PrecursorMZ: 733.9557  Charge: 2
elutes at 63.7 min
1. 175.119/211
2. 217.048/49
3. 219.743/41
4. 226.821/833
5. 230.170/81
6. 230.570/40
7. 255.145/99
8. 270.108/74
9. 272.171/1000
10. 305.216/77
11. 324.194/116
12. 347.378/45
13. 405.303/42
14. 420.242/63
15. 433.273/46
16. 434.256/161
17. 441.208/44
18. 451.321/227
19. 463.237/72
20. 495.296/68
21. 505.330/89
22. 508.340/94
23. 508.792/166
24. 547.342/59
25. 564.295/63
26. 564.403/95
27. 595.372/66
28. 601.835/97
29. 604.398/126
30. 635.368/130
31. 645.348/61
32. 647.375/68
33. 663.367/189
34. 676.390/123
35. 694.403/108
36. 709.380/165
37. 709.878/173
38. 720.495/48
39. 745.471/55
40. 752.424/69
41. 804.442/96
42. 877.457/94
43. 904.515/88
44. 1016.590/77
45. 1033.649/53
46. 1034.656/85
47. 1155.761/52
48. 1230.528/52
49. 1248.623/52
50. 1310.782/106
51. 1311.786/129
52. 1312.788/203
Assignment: [+304.2071]-EIEAGVLK[+304.2071]
Assignment confidence: 0.90
Mods: a TMTpro tag on the N-terminus and a TMTpro tag on K8; Formula: C54[13C]14H117N11[15N]4O19; Calculated monoisotopic mass: 1465.9001 Da; Matched intensity: 16%; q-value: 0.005; Taxon: Bdellovibrio bacteriovorus; Observed mass: 1465.897 Da; Order not fixed by the main ion series: none
Identified fragments: intact tag = 305.216; b1 = 434.256; y1 = 451.321; b2 = 547.342; y2 = 564.403; b3 = 676.390; y4 = 720.495; b5 = 804.442; b7 = 1016.590; y7 = 1033.649

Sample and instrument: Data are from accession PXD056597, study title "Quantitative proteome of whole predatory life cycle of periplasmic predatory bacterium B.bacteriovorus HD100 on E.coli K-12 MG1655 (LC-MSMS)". Material from Bdellovibrio bacteriovorus HD100 was analysed. Recorded for this sample: strain: HD100 and K-12 MG1655; material: cell pellet; genotype: wild type; medium: Ca/HEPES buffer. The peptides result from digestion with trypsin. Instrument = Orbitrap Fusion Lumos.